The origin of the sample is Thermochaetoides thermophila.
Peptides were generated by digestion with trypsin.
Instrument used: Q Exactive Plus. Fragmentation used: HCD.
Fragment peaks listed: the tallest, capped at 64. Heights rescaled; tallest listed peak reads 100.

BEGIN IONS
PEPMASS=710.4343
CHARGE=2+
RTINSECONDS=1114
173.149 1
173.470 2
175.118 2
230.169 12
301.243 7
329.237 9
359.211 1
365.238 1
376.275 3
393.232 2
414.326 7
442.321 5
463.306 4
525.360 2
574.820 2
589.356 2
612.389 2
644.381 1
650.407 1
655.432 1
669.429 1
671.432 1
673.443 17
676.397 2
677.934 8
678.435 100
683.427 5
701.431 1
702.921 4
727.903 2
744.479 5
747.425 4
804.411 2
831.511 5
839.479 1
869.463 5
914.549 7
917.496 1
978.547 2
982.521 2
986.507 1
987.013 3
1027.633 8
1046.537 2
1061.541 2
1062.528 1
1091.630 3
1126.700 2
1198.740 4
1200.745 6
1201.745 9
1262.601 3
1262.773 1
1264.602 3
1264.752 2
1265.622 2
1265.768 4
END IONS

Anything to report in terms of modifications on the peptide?
Yes - a TMT 6/10/11-plex tag on the N-terminus, oxidation on M3 and a TMT 6/10/11-plex tag on K9.

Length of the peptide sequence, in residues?
It contains 9 residues.

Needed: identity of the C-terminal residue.
The residue is lysine (K).

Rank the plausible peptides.
(+229.16)-VIM(+15.99)SAPLSK(+229.16) - 99%

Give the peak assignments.
230.169 whole tag, 301.243 a(1)+, 329.237 b(1)+, 376.275 y(1)+, 414.326 a(2)+, 442.321 b(2)+, 463.306 y(2)+, 525.360 b(3)-CH4SO+, 589.356 b(3)+, 612.389 b(4)-CH4SO+, 655.432 y(4)-H2O+, 673.443 y(4)+, 678.435 parent-CH4SO++, 683.427 b(5)-CH4SO+, 701.431 parent-H2O++, 744.479 y(5)+, 747.425 b(5)+, 831.511 y(6)+, 914.549 y(7)-CH4SO+, 978.547 y(7)+, 1027.633 y(8)-CH4SO+, 1091.630 y(8)+

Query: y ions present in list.
y1, y2, y4, y5, y6, y7 and y8.

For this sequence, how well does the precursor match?
The calculated m/z equals 710.4359; accordingly, the error equals -2.3 ppm.